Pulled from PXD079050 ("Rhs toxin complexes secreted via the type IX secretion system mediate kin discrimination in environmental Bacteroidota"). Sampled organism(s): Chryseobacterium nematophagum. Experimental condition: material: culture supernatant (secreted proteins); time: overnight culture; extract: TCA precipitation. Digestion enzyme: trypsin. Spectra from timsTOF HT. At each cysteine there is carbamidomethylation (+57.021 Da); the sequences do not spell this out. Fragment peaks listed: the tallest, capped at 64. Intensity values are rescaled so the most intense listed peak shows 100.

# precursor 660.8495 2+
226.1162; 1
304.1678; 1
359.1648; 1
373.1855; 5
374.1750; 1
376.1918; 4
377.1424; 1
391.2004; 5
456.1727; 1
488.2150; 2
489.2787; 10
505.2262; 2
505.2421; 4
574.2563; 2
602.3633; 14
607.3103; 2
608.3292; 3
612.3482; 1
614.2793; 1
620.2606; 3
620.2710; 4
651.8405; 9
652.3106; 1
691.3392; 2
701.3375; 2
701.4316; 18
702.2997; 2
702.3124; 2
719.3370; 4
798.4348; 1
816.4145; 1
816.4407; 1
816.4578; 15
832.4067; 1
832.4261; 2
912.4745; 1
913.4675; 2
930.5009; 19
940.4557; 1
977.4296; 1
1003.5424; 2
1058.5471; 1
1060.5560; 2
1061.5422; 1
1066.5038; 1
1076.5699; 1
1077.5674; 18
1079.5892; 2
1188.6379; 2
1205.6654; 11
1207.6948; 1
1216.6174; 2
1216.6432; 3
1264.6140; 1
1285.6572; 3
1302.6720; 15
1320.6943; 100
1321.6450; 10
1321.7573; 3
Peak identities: 226.1162 [b2-H2O+], 359.1648 [y3-NH3+], 373.1855 [b3-H2O+], 374.1750 [b3-NH3+], 376.1918 [y3+], 391.2004 [b3+], 488.2150 [b4-NH3+], 489.2787 [y4+], 505.2421 [b4+], 602.3633 [y5+], 620.2710 [b5+], 651.8405 [precursor-H2O++], 691.3392 [a6+], 701.4316 [y6+], 702.3124 [b6-NH3+], 719.3370 [b6+], 816.4578 [y7+], 832.4261 [b7+], 913.4675 [y8-NH3+], 930.5009 [y8+], 1077.5674 [y9+], 1188.6379 [y10-NH3+], 1205.6654 [y10+], 1320.6943 [precursor+]
Interpretation: DKFNDVILNSR
P(correct): 99%
Lower-ranked matches: none close
PTMs: none | Calculated mass: 1319.6834 Da | Precursor error: +0.8 ppm | Intensity explained: 76% | Backbone bonds with an ion: 8 of 10 | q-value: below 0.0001 | Protein: Phosphoglycerate kinase (pgk, A0A3M7LE31) | Protein positions: 302-312 | Taxon: Chryseobacterium nematophagum